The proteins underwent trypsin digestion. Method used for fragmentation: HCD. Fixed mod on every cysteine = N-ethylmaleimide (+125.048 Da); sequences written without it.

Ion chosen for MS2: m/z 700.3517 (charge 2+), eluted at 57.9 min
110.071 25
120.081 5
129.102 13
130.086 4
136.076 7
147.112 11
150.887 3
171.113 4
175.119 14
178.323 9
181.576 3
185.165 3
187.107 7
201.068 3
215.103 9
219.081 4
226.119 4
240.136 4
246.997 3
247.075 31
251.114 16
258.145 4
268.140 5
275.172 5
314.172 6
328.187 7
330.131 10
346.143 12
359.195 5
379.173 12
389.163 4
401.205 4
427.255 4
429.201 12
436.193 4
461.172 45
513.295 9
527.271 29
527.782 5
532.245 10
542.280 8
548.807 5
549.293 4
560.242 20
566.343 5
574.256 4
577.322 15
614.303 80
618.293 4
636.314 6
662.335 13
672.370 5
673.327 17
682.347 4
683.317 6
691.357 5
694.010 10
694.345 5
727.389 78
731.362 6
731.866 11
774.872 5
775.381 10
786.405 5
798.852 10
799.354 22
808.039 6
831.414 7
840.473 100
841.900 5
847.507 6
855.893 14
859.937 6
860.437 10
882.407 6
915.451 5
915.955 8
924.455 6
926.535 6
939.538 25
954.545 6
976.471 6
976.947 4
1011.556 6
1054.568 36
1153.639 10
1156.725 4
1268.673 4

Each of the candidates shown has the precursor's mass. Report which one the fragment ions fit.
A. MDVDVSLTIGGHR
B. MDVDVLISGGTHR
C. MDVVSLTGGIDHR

(B)
In terms of matched b and y ions, the counts are 12 for A, 17 for B and 9 for C.

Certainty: near certain, 99%
Fragment assignments:
175.119 → y1
527.271 → y5
614.303 → y6
727.389 → y7
840.473 → y8
939.538 → y9
1054.568 → y10
527.782 → y10(2+)
1153.639 → y11
577.322 → y11(2+)
1268.673 → y12
247.075 → b2
346.143 → b3
461.172 → b4
560.242 → b5
673.327 → b6
786.405 → b7
219.081 → a2
532.245 → a5
691.357 → precursor-18(2+)
187.107 → int(DV-28)
215.103 → int(DV)
240.136 → int(ISG-18)
258.145 → int(ISG)
314.172 → int(VDV)
328.187 → int(DVL)
330.131 → int(DVD)
427.255 → int(VDVL)
429.201 → int(DVDV)
110.071 → imm H